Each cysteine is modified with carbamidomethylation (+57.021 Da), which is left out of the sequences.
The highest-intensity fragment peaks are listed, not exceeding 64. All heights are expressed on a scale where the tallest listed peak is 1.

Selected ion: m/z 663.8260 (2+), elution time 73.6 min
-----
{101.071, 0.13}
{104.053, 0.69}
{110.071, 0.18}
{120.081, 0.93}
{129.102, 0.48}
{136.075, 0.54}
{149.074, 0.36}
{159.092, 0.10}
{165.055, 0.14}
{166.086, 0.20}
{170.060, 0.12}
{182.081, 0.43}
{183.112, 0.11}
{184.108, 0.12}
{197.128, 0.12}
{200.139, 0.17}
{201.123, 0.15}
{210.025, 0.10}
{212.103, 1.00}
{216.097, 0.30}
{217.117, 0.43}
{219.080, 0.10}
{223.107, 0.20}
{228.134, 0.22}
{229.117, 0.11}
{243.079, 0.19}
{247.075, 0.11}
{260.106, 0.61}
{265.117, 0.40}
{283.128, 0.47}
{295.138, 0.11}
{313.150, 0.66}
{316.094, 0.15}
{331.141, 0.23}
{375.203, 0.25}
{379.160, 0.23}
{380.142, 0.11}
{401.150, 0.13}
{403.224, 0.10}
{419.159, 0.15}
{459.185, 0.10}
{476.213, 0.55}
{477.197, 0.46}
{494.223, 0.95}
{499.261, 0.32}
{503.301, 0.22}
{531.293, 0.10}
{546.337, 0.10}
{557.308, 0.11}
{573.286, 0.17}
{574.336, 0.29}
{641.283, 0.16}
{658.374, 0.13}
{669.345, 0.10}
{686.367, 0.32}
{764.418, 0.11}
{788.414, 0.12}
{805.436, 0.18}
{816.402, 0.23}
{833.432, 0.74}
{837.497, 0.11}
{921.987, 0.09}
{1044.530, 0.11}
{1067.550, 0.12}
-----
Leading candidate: MQAKNLFPNTY
ID confidence: 0.99
Mass error: -4.8 ppm
Bond coverage: 7 of 10
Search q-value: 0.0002
Residues whose order the peaks leave open: M1-Q2, K4-N5, P8-N9
Fragment annotation:
* 101.071 = imm Q
* 104.053 = imm M
* 120.081 = imm F
* 136.075 = imm Y
* 182.081 = y1
* 184.108 = int. PN-CO
* 200.139 = int. AK
* 212.103 = int. PN
* 216.097 = int. NT
* 228.134 = int. NL
* 243.079 = b2-NH3
* 260.106 = b2
* 265.117 = y2-H2O
* 283.128 = y2
* 295.138 = int. PNT-H2O
* 313.150 = int. PNT
* 331.141 = b3
* 375.203 = int. NLF
* 379.160 = y3-H2O
* 380.142 = y3-NH3
* 476.213 = y4-H2O
* 477.197 = y4-NH3
* 494.223 = y4
* 573.286 = b5
* 641.283 = y5
* 658.374 = a6
* 669.345 = b6-NH3
* 686.367 = b6
* 805.436 = a7
* 816.402 = b7-NH3
* 833.432 = b7
* 1044.530 = b9
* 1067.550 = y9

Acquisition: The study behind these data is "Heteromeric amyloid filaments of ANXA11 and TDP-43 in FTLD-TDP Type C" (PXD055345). The sample analysed here came from Homo sapiens. The digesting enzyme was chymotrypsin. Peptides were fragmented with HCD and the spectra were recorded on Q Exactive Plus.